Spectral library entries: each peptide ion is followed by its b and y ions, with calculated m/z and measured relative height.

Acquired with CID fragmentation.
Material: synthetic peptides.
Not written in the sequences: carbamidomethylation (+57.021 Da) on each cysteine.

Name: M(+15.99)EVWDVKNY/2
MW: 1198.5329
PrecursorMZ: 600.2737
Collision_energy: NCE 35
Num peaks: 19
182.081 88 y1
262.147 210 y4 2+
277.085 315 b2
296.124 350 y2
376.154 876 b3
424.219 754 y3
452.715 88 b7 2+
462.235 35 y7 2+
509.737 298 b8 2+
523.287 508 y4
562.233 298 b4
638.314 508 y5
677.260 333 b5
776.328 789 b6
824.394 999 y6
904.423 333 b7
923.462 350 y7
1018.466 245 b8
1052.505 18 y8

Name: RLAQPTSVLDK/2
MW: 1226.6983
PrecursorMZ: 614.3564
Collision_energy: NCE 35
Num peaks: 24
262.140 430 y2
270.192 30 b2
334.198 20 b6 2+
341.230 70 b3
375.224 400 y3
377.714 10 b7 2+
427.248 70 b8 2+
469.288 739 b4
474.292 130 y4
483.790 30 b9 2+
536.306 10 y10 2+
541.304 40 b10 2+
561.324 150 y5
566.341 30 b5
662.372 30 y6
667.389 200 b6
754.421 280 b7
759.425 340 y7
853.489 909 b8
887.483 20 y8
958.520 30 y9
966.573 999 b9
1071.604 70 y10
1081.600 929 b10

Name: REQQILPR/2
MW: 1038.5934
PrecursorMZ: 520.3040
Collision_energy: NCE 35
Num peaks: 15
175.119 160 y1
271.638 20 b4 2+
272.172 210 y2
286.151 90 b2
328.180 10 b5 2+
385.256 120 y3
414.210 50 b3
498.340 140 y4
542.268 180 b4
626.398 100 y5
655.352 320 b5
754.457 340 y6
768.436 999 b6
865.489 210 b7
883.500 400 y7

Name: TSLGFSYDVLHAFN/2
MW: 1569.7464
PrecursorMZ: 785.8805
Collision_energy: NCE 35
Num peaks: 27
351.166 11 y3
359.193 22 b4
488.225 250 y4
489.738 65 y8 2+
506.261 109 b5
593.293 65 b6
601.309 174 y5
606.788 54 y10 2+
610.801 65 b11 2+
635.299 54 y11 2+
646.320 423 b12 2+
691.841 250 y12 2+
700.378 87 y6
719.854 999 b13 2+
756.356 109 b7
815.405 174 y7
871.383 130 b8
970.452 65 b9
978.468 195 y8
1065.500 597 y9
1083.536 130 b10
1212.568 152 y10
1220.595 98 b11
1269.590 250 y11
1291.632 152 b12
1382.674 33 y12
1438.700 54 b13

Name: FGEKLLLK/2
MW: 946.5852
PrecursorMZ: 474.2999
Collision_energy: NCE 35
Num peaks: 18
147.113 180 y1
205.097 180 b2
243.686 30 y4 2+
260.197 400 y2
307.734 20 y5 2+
334.140 90 b3
344.705 20 b6 2+
372.255 50 y6 2+
373.281 160 y3
400.766 649 y7 2+
462.235 90 b4
486.365 200 y4
575.319 130 b5
614.460 260 y5
688.403 420 b6
743.503 230 y6
800.524 300 y7
801.487 999 b7